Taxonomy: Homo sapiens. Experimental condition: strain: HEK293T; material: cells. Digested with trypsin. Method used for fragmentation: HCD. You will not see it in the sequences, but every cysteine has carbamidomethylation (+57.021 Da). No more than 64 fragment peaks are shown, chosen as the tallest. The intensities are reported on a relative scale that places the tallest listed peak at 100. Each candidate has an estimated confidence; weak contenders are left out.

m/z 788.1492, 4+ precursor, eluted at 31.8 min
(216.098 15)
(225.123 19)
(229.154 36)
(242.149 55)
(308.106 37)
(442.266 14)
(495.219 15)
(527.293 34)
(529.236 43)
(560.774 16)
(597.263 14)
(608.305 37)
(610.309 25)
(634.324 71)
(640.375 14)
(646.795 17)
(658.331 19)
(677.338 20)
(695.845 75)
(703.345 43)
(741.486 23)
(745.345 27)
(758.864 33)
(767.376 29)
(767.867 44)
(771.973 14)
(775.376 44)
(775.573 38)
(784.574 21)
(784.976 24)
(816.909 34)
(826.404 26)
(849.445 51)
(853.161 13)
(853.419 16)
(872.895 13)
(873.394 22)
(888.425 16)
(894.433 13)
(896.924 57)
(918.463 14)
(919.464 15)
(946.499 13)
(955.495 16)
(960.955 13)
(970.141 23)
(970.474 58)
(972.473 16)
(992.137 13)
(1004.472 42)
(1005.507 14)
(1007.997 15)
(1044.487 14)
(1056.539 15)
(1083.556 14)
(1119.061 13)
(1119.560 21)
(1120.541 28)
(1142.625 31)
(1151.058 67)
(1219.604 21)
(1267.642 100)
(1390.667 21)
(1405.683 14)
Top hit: LQLDLHEPPVSQCVQWVDEAKLNQM(ox)R - 90%
Theoretical neutral mass: 3148.5434 Da | Matched intensity: 47% | Backbone bonds with an ion: 13 of 25 | Measured neutral mass: 3148.568 Da | Order not fixed by the main ion series: L1-Q2, L3-E7, P9-V10, E19-K21, L22-R26
Peak assignments: y5 = 677.338; y8 +EAK = 1005.507; y9 +D = 1120.541; y9^2 = 560.774; y10 +V = 1219.604; y10^2 = 610.309; y11 +W = 1405.683; y11^2 = 703.345; y12^2 +Q = 767.376; y13^2 +V = 816.909; y14^2 +C = 896.924; y15^2 +Q = 960.955; y16^2 +S = 1004.472; y19^2 +PPV = 1151.058; y24^3 = 970.141; b2 +LQ = 242.149; b7 = 849.445; b8 +P = 946.499; b10 +PV = 1142.625; y9-64 = 1056.539; y12-17^2 = 758.864; y16-64^2 = 972.473; y19-64^2 = 1119.061; b2-17 = 225.123; internal EAKL = 442.266; internal DLHE = 495.219; internal QWVD = 529.236; y24^3 isotope = 970.474; y19-64^2 isotope = 1119.560